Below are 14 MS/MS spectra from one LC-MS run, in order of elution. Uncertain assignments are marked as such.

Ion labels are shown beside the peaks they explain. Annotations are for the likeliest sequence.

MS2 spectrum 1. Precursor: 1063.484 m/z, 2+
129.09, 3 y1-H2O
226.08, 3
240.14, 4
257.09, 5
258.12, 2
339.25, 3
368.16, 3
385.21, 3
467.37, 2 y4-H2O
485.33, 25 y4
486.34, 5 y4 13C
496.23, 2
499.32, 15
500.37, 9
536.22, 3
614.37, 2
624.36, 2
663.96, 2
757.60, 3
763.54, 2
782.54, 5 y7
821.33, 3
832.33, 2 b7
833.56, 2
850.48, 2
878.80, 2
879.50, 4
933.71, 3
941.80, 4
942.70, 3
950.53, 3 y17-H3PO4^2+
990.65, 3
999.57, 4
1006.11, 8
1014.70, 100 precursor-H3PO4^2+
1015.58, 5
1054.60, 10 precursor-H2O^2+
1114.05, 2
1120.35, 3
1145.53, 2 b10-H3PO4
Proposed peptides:
1. KRDSESES[Phospho]DETPTVPQLK | tentative
2. KRDSESESDET[Phospho]PTVPQLK | doubtful
3. KRDSES[Phospho]ESDETPTVPQLK | doubtful
4. KRDS[Phospho]ESESDETPTVPQLK | doubtful
Positional isomers that this scan does not fully resolve.

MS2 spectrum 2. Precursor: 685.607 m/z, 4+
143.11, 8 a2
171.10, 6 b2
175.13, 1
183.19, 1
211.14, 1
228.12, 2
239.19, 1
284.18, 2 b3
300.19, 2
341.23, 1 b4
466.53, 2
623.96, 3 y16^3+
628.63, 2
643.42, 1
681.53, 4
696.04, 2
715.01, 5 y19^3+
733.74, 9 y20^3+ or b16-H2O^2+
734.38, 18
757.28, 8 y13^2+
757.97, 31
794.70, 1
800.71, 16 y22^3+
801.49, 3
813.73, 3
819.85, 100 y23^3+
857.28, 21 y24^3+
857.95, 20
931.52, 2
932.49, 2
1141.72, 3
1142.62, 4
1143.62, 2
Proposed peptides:
1. GLLGEAGGSEAREGAEQLRAELLQER | fairly confident
Mods: none | Calculated monoisotopic mass: 2738.3947 Da | Bond coverage: 6 of 25 | Stretches of unproven order: G1-L2, E5-G7, G8-E10, A11-E13, G14-R26

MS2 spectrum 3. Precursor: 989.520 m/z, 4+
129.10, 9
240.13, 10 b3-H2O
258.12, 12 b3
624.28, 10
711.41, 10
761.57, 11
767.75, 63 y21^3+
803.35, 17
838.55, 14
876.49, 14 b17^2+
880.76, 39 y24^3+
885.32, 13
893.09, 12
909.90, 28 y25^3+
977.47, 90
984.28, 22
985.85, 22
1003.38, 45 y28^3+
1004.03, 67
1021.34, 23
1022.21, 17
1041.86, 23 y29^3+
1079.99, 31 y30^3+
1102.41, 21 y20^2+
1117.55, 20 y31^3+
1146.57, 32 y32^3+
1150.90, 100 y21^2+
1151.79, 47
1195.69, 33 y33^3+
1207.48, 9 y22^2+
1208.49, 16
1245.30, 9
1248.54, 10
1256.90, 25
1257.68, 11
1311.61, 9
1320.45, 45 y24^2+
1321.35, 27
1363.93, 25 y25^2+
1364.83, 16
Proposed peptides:
1. AVSLFSLNDPALSPEIPPAHSPVHSHLSLERGPQTPR with an M+1 precursor | leaning
2. AVSLFSLN[Deamidated]DPALSPEIPPAHSPVHSHLSLERGPQTPR | doubtful
3. AVSLFSLNDPALSPEIPPAHSPVHSHLSLERGPQ[Deamidated]TPR | doubtful
Either deamidation, or the instrument picked a heavier isotope.

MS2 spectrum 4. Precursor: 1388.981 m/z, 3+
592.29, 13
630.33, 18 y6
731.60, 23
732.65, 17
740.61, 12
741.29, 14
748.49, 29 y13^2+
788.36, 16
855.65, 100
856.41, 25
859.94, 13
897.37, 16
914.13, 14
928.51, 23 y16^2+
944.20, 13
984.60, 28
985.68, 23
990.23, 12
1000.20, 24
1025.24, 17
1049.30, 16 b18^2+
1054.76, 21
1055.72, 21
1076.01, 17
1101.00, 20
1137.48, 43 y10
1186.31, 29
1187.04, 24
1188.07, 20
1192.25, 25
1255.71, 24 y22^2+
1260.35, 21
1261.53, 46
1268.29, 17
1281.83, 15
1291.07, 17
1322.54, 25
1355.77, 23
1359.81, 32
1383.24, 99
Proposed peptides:
1. EAWTNKGPSYEDLYTQNVVINMDDQDDVHRPSLEGK with an M+1 precursor | tentative

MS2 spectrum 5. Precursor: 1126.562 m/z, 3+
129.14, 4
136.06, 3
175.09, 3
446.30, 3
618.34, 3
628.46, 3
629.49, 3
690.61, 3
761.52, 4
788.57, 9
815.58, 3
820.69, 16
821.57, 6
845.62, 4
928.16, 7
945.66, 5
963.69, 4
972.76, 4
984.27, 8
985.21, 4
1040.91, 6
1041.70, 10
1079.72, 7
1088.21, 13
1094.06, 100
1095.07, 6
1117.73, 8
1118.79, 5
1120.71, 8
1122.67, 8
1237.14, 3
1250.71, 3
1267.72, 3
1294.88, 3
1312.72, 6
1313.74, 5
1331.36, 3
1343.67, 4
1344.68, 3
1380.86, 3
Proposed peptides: no confident match

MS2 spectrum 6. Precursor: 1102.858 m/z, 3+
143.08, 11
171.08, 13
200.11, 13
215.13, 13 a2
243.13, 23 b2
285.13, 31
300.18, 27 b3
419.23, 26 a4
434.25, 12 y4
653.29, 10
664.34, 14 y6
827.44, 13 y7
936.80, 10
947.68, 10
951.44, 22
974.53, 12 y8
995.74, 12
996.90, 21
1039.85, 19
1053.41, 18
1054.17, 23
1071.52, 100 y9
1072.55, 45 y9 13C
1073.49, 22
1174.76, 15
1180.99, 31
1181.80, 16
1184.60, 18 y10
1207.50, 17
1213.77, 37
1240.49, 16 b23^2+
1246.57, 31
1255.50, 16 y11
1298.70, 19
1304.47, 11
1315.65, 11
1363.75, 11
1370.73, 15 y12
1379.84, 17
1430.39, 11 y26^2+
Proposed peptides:
1. IEGFPSQMTSKDASLTNQDALPFYTEGETK with an M+1 precursor | fairly confident
Mods: none | Calculated monoisotopic mass: 3304.5446 Da | Bond coverage: 11 of 29 | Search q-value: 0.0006 | Stretches of unproven order: I1-E2, P5-Q18, T25-E26, G27-K30

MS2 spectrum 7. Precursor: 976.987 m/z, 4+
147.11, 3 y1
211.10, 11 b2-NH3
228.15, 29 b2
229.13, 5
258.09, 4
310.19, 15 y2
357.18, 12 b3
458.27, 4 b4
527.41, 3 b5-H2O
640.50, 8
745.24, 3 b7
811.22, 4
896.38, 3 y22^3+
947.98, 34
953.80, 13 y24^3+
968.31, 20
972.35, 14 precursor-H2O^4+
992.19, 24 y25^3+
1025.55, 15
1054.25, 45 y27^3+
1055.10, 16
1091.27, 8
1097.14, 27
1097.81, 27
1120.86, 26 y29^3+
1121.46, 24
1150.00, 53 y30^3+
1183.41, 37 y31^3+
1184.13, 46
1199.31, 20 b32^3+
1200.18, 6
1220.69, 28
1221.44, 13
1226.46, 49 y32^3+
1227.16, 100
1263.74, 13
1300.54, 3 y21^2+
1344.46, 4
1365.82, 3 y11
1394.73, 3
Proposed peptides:
1. VQETSAESVDATSHQLQELRSELLVVTQERDDYK with an M+1 precursor | fairly confident
Mods: none | Calculated monoisotopic mass: 3902.9134 Da | Bond coverage: 12 of 33 | Stretches of unproven order: V1-Q2, A6-E7, S8-V9, A11-T12, H14-L23, L24-D32

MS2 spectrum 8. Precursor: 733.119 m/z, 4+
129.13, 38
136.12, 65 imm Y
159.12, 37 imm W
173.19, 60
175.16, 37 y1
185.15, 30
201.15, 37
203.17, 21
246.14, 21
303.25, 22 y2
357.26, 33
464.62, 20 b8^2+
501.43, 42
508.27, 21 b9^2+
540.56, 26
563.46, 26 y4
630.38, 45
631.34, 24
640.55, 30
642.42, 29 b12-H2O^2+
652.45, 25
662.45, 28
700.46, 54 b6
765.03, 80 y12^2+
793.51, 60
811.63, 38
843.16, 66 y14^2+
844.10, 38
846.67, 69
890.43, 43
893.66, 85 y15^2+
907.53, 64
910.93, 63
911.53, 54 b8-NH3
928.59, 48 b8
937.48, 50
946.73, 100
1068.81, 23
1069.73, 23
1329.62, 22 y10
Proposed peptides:
1. SVRLPFLDSQTGVAQSNCYIWMEKR with an M+1 precursor | fairly confident
Mods: none | Calculated monoisotopic mass: 2927.4422 Da | Bond coverage: 10 of 24 | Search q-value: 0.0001 | Stretches of unproven order: S1-F6, L7-D8, G12-V13, A14-Q15, S16-W21, M22-E23

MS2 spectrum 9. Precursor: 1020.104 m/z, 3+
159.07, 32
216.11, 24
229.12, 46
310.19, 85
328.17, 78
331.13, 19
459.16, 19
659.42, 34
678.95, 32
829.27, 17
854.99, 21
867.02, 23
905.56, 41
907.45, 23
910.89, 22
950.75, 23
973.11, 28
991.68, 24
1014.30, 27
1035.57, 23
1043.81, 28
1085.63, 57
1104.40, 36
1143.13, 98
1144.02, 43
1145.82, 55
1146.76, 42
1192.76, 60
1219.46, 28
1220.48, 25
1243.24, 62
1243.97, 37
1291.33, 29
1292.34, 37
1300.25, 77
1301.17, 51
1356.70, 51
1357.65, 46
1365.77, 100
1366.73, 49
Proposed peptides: no peptide assigned

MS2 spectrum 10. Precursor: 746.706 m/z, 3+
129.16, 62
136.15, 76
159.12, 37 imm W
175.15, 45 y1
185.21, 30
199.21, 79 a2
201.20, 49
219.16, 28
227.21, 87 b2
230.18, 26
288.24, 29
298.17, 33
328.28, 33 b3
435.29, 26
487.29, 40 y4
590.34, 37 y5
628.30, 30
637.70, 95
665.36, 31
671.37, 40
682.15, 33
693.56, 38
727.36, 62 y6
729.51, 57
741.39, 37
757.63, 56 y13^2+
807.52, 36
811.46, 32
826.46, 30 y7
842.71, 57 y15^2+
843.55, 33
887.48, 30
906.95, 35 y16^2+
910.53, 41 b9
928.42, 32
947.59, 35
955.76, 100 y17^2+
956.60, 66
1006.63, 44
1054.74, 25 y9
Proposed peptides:
1. LLTPEAVEGWSDLVHCPSQR with an M+1 precursor | confident
Mods: none | Calculated monoisotopic mass: 2236.0947 Da | Bond coverage: 12 of 19 | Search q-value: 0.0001 | Stretches of unproven order: A6-V7, E8-G9, W10-S11, D12-L13, P17-Q19

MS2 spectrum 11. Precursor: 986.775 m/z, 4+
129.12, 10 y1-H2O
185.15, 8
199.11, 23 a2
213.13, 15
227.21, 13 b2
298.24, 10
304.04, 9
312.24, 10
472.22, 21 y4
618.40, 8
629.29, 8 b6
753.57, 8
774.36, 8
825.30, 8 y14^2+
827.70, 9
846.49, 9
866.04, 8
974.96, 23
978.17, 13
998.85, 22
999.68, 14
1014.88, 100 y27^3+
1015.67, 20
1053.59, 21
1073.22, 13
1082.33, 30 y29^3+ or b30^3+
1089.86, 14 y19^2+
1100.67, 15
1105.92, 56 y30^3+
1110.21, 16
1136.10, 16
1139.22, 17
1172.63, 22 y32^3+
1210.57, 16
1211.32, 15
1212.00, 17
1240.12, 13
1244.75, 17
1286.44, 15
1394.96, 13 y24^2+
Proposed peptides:
1. LLSDTVASDPGVLQQQLATTKQLQEELAEHQVPVEK with an M+1 precursor | fairly confident
Mods: none | Calculated monoisotopic mass: 3942.0586 Da | Bond coverage: 8 of 35 | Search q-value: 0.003 | Stretches of unproven order: S3-D4, T5-V6, A7-D9, P10-V12, L13-L17, A18-Q22, L23-V32, P33-K36

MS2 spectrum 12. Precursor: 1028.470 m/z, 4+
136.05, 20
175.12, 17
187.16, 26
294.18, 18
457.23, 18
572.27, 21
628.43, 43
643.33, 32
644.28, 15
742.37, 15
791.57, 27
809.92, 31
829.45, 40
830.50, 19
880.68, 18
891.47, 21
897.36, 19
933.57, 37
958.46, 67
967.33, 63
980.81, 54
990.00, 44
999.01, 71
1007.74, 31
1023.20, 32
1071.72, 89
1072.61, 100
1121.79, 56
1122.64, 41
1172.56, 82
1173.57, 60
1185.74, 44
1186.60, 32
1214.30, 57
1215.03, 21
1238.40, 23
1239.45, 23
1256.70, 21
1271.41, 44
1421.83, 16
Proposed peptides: not identified

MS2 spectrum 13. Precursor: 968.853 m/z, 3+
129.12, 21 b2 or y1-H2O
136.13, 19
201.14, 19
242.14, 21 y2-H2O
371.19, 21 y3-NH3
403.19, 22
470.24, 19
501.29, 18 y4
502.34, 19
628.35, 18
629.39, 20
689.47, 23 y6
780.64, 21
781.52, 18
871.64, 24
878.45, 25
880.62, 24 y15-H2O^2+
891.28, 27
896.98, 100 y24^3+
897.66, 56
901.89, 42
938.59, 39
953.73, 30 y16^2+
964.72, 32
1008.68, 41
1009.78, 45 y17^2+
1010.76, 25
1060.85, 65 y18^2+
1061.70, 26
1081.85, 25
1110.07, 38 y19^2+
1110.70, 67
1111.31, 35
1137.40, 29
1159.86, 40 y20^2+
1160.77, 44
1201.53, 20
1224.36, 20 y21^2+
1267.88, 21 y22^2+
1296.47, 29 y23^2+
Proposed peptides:
1. AGSPGSEVVTLQQFLEESNKLTSIQLK with an M+1 precursor | fairly confident
Mods: none | Calculated monoisotopic mass: 2902.5288 Da | Bond coverage: 11 of 26 | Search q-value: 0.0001 | Stretches of unproven order: A1-S3, Q12-L21, T22-S23, I24-K27

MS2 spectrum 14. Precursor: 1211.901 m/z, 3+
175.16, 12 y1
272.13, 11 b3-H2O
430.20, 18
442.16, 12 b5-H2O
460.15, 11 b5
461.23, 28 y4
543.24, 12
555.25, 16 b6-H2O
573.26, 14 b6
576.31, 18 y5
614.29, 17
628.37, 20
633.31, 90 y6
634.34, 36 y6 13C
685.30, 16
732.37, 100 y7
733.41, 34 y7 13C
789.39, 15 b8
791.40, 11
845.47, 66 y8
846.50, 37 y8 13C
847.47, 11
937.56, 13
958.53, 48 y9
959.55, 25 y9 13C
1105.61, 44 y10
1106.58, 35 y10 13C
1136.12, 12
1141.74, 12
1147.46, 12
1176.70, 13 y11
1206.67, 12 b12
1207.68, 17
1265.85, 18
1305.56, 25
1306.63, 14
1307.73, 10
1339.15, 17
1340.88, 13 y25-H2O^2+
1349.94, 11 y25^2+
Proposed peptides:
1. STTS[Dehydrated]TIESFAAQEKQM[Oxidation]EVCEVCGAFLIVGDAQSR | doubtful
2. S[Dehydrated]TTSTIESFAAQEKQM[Oxidation]EVCEVCGAFLIVGDAQSR | doubtful
3. STTST[Dehydrated]IESFAAQEKQM[Oxidation]EVCEVCGAFLIVGDAQSR | doubtful
4. ST[Dehydrated]TSTIESFAAQEKQM[Oxidation]EVCEVCGAFLIVGDAQSR | doubtful
Positional isomers that this scan does not fully resolve.

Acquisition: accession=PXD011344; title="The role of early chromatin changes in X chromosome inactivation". The analysed material came from Mus musculus. Recorded for this sample: strain: TX1072 female embryonic stem cell line or derived clone; material: embryonic stem cell nuclear extract; extract: anti-FLAG immunoprecipitation, on-bead digest. Digestion of the proteins employed trypsin. Tandem mass spectra were obtained on Orbitrap Fusion by means of HCD fragmentation. Fragment masses are of low resolution, good to about 0.5 m/z.